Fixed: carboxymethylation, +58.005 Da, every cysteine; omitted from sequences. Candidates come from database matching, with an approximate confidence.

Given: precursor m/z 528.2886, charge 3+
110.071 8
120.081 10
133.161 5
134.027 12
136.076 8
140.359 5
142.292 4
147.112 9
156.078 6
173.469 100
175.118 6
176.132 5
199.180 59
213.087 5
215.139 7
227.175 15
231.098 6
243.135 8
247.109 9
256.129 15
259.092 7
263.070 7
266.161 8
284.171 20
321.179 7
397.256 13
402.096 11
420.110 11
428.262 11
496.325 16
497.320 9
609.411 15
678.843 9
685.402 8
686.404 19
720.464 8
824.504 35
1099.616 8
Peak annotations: 147.112 is y1; 284.171 is y2; 397.256 is y3; 496.325 is y4; 609.411 is y5; 824.504 is y7; 678.843 is y11++; 227.175 is b2; 266.161 is y2-H2O; 199.180 is a2; 402.096 is EEC-H2O internal; 420.110 is EEC internal; 110.071 is immonium H
Best hit: LIEECISQIVLHK - high, 99%
PTMs: only the fixed ones; Formula: C70H119N17O22S; Precursor mass error: +0.2 ppm; Explained intensity: 43%; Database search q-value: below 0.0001; Protein: Protein diaphanous homolog 1 (DIAPH1, O60610); Location: 433-445; Taxon: Homo sapiens; Measured neutral mass: 1581.844 Da; Residues whose order the peaks leave open: E3-I6, S7-Q8

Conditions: The sample was sourced from Homo sapiens. Sample conditions: material: immortalized podocytes, streptavidin pulldown. The protease here was trypsin. Tandem mass spectra were obtained on Orbitrap Fusion.